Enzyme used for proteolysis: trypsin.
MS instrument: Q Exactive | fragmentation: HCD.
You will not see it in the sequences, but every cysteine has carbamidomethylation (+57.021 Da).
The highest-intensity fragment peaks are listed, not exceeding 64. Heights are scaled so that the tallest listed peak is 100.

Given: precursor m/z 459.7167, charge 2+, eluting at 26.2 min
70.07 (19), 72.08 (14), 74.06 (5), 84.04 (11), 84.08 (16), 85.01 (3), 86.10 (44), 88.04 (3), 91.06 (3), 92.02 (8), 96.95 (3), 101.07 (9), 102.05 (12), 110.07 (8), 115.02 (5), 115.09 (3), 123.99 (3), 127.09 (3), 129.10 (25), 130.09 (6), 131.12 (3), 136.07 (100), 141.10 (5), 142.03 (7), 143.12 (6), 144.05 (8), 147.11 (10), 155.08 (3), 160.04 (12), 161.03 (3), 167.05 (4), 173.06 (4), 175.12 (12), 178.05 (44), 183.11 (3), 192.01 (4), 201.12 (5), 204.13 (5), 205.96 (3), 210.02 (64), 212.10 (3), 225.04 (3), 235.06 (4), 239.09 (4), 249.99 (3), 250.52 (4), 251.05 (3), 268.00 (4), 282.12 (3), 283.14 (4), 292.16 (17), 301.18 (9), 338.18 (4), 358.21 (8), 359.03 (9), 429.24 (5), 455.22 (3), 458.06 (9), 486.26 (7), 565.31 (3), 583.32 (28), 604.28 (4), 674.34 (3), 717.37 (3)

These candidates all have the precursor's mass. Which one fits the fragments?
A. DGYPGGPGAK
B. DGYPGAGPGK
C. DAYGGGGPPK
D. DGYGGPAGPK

Option B.

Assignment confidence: 0.99
Annotated peaks:
70.07 immonium P
84.08 immonium K-NH3
88.04 a1
129.10 y1-H2O
130.09 y1-NH3
136.07 immonium Y
147.11 y1
173.06 b2
204.13 y2
212.10 int(GPG)
283.14 int(PGAG)
292.16 y7(2+)
301.18 y3
358.21 y4
429.24 y5
486.26 y6
583.32 y7